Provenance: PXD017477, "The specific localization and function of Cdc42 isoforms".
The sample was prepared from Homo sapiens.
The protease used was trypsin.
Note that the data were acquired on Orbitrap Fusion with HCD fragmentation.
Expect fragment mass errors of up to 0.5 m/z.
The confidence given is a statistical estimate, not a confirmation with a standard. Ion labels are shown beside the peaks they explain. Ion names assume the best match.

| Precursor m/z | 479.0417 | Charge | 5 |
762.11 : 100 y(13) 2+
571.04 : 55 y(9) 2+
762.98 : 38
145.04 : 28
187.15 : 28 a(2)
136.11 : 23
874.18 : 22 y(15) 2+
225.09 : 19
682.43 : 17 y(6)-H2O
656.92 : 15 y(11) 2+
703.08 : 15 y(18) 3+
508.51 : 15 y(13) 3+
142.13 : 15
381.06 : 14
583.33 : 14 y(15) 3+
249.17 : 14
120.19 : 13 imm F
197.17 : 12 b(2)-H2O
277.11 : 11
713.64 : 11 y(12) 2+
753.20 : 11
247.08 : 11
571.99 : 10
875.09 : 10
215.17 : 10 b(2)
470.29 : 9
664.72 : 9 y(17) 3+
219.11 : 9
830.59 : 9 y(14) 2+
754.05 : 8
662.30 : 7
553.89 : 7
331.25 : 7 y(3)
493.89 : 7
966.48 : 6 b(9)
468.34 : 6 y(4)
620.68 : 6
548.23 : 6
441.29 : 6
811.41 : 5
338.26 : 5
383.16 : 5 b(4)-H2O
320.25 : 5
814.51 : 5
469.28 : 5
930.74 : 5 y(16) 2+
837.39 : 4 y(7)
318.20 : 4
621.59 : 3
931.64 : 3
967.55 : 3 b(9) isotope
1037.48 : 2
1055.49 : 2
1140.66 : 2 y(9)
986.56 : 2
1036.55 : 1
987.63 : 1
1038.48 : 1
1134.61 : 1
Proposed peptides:
1. LTADMISHPLGDFRHTMHVGR	0.99
Share of listed intensity explained: 55%
Bond coverage: 13 of 20
Protein's organism: Homo sapiens
Observed mass: 2390.172 Da
Order taken from the database: L1-T2, G11-D12, F13-R14, H15-M17, V19-R21